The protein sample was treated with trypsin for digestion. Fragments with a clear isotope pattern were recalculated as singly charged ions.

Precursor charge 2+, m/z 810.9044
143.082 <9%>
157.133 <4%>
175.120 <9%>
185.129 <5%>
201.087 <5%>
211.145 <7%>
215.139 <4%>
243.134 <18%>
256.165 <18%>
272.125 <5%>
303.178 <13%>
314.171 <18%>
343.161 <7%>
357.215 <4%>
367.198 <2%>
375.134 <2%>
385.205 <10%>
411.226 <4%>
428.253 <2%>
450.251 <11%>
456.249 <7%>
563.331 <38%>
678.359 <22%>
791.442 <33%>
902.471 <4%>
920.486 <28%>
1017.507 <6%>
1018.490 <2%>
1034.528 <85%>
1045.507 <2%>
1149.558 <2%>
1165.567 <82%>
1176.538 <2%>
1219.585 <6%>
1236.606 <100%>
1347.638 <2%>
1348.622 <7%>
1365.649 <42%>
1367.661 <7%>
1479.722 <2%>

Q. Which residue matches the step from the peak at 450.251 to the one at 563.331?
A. They sit 113.080 apart, and that matches leucine or isoleucine (L/I) (residue mass 113.084).

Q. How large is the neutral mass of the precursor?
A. The calculation (m/z − 1.00728) × 2 returns 1619.794 Da.

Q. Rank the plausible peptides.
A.
1. AALEAMNELDLFGAR 99%

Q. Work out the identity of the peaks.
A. 143.082 [b2] | 157.133 [int(AL-CO)] | 175.120 [y1] | 185.129 [int(AL)] | 201.087 [int(EA)] | 215.139 [int(LE-CO)] | 243.134 [int(LE)] | 256.165 [b3] | 303.178 [y3] | 314.171 [int(ALE)] | 357.215 [a4] | 367.198 [b4-H2O] | 375.134 [int(MNE)] | 385.205 [b4] | 428.253 [a5] | 450.251 [y4] | 456.249 [b5] | 563.331 [y5] | 678.359 [y6] | 791.442 [y7] | 902.471 [y8-H2O] | 920.486 [y8] | 1017.507 [y9-NH3] | 1034.528 [y9] | 1165.567 [y10] | 1219.585 [y11-NH3] | 1236.606 [y11] | 1347.638 [y12-H2O] | 1348.622 [y12-NH3] | 1365.649 [y12]

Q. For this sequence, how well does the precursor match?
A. The m/z calculates to 810.9061, so the error is -2.2 ppm.

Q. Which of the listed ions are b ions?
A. b2, b3, b4 and b5.

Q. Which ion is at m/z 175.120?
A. m/z 175.120 is assigned as y1, that is, the last residue (R), charge 1+.

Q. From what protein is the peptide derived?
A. Phosphorylase b kinase regulatory subunit (LOC118263639, A0A9R0E977, Spodoptera frugiperda), residues 207 to 221; it is shared, with other genes numbering 1.